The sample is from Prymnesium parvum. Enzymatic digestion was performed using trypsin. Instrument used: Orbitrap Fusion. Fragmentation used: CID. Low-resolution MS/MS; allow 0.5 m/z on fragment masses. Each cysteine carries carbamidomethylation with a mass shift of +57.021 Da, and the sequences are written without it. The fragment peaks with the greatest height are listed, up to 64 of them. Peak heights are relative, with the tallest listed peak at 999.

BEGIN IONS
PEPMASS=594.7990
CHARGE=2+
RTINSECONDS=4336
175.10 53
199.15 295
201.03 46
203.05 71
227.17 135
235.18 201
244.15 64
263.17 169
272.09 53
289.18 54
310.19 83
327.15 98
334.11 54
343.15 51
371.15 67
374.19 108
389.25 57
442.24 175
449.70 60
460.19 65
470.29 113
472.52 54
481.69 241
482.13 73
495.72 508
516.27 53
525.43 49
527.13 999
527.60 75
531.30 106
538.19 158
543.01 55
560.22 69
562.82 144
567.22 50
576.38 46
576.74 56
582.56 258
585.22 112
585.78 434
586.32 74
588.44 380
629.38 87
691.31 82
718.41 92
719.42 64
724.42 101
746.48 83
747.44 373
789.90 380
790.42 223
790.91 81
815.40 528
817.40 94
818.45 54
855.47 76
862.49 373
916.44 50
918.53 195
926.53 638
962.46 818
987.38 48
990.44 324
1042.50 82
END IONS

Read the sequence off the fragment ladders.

Precursor m/z 594.7990 at 2+ works out to 1187.583 Da neutral mass.

y series from the C-terminal end, starting value H2O + H+ (19.018):
y2 310.19: +291.17 = a mass that would fit C(+57.02) + M, or K/Q + Y
y4 482.13: +171.94 = a mass that would fit A + T, or D + G
y5 629.38: +147.25 = F
y ion 815.40: +186.02 = a mass that would fit W, or A + D, or E + G, or S + V
y ion 962.46: +147.06 = a mass that would fit F, or M(+15.99)
End of the y ladder to MH+: 226.13 = a mass that would fit E + P, or L/I + L/I

b series (read from the N-terminus; start 1.007, a proton):
b2 227.17: +226.16 = a mass that would fit E + P, or L/I + L/I
b3 374.19: +147.02 = a mass that would fit F, or M(+15.99)
b ion 560.22: +186.03 = a mass that would fit W, or A + D, or E + G, or S + V
b ion 1042.50: +482.28 = unidentified residues
Subtracting water and the last b ion from MH+: 128.08 = K/Q

Between the cleavages of b 1042.50 and y 310.19, by the precursor mass: 163.09 = Y

The steps fix (226.16 Da)(147.02 Da)(186.03 Da)F(171.94 Da)Y(K/Q), where a mass stands for residues that they leave open.

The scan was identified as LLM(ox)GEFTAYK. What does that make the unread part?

The gap of 226.16 is LL, calculated 226.168.
The gap of 147.02 is M(ox), calculated 147.035.
The gap of 186.03 is GE, calculated 186.064.
The gap of 171.94 is TA, calculated 172.085.
Whole peptide: calculated 1187.590 Da, measured 1187.583.

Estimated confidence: very high
Peak identities: 310.19 -> y2, 482.13 -> y4, 629.38 -> y5, 815.40 -> y7, 962.46 -> y8, 481.69 -> y8 2+, 538.19 -> y9 2+, 227.17 -> b2, 374.19 -> b3, 560.22 -> b5, 1042.50 -> b9, 790.42 -> b7-H2O, 199.15 -> a2, 585.78 -> p-H2O 2+